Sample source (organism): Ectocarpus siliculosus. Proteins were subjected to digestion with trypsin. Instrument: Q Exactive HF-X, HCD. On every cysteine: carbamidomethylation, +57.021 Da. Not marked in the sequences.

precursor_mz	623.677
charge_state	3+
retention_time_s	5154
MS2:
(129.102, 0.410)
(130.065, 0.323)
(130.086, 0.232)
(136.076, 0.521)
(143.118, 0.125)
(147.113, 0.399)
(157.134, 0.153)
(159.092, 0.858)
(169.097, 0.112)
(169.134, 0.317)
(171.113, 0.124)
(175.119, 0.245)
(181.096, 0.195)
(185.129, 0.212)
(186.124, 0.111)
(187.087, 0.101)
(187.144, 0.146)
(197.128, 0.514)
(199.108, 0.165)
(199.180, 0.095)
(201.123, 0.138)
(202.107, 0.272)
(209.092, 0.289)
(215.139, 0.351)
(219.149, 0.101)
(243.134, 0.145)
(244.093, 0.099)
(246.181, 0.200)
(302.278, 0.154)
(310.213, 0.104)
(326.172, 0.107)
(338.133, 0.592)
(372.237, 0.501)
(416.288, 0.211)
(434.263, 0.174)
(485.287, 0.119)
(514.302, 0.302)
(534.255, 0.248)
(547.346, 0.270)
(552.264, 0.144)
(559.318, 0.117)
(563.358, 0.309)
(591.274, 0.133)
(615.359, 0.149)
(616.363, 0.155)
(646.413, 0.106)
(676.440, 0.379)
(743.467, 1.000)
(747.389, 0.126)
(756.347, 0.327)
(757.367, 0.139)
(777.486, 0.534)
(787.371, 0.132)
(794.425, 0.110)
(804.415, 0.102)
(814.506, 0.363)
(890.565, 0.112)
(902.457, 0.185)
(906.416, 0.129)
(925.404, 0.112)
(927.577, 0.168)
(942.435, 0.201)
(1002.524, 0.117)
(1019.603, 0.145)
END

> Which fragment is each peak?
147.11 y1; 434.26 y4; 547.35 y5; 646.41 y6; 743.47 y7; 372.24 y7++; 814.51 y8; 927.58 y9; 185.13 b2; 756.35 b7; 942.44 b8; 129.10 y1-H2O; 130.09 y1-NH3; 925.40 b8-NH3; 157.13 a2; 310.21 internal PVI; 159.09 immonium W

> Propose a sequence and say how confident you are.
LAAQENEWLAPVISSIK
Probability: 0.99
Further peaks fit a co-eluting peptide: EPELTLFGLVK/2 at m/z 623.36, with 246.18 y2; 416.29 y4; 563.36 y5; 676.44 y6; 777.49 y7